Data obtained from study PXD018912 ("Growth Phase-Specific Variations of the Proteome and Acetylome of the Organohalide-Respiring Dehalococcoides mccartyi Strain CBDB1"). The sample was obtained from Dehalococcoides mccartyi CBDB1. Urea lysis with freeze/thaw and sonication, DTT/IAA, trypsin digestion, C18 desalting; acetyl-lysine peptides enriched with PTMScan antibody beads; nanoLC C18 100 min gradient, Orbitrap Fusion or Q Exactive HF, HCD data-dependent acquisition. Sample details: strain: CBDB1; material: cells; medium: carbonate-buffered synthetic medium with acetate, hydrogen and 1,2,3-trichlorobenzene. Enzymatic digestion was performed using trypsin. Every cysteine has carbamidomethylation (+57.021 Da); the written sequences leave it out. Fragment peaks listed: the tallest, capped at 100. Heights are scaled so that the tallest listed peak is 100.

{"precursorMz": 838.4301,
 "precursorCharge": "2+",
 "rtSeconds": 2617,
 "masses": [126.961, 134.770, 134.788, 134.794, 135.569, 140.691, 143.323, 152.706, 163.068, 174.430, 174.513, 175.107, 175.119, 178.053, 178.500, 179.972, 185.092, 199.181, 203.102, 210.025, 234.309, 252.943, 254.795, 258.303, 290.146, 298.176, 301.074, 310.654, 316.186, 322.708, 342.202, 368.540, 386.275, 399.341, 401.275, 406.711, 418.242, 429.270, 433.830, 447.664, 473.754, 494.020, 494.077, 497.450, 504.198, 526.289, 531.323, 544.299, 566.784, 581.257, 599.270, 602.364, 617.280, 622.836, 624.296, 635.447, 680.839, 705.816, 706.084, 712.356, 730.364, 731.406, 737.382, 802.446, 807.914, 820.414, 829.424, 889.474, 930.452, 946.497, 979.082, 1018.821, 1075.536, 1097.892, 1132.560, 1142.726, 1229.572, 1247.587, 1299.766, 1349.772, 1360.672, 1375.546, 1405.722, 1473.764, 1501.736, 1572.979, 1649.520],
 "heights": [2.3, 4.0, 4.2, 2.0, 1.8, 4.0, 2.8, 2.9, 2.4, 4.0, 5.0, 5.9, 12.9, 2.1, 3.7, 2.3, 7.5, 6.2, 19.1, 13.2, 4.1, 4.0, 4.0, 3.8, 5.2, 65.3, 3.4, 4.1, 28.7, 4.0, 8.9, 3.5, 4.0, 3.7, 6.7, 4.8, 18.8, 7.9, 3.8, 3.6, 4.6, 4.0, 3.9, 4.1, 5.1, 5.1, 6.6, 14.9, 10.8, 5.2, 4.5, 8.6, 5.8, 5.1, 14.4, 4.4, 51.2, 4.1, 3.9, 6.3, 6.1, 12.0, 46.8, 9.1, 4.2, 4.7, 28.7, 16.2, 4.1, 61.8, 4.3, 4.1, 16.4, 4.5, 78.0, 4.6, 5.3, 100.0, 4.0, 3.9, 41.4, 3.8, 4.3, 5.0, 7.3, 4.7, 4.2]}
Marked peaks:
175.119: y1 +R
290.146: y2 +D
418.242: y3 +K
531.323: y4 +I
602.364: y5 +A
731.406: y6 +E
802.446: y7 +A
889.474: y8 +S
946.497: y9 +G
473.754: y9(2+)
1075.536: y10 +E
1132.560: y11 +G
566.784: y11(2+)
1247.587: y12 +D
624.296: y12(2+)
1360.672: y13 +I
680.839: y13(2+)
1473.764: y14 +I
737.382: y14(2+)
203.102: b2 +TT
316.186: b3 +I
429.270: b4 +I
544.299: b5 +D
730.364: b7 +GE
1501.736: b15
1229.572: y12-18
185.092: b2-18
298.176: b3-18
526.289: b5-18
712.356: b7-18
175.107: a2
401.275: a4
829.424: parent-18(2+)
342.202: int(IID)
Possible sequences: {"TTIIDGEGSAEAIKDR": "99%"}
Mods: none | Formula: C69H118N20O28 | Precursor error: +1.9 ppm | Intensity explained: 77% | Source protein: Chaperonin GroEL (groEL, Q3ZYW8) | Taxon: Dehalococcoides mccartyi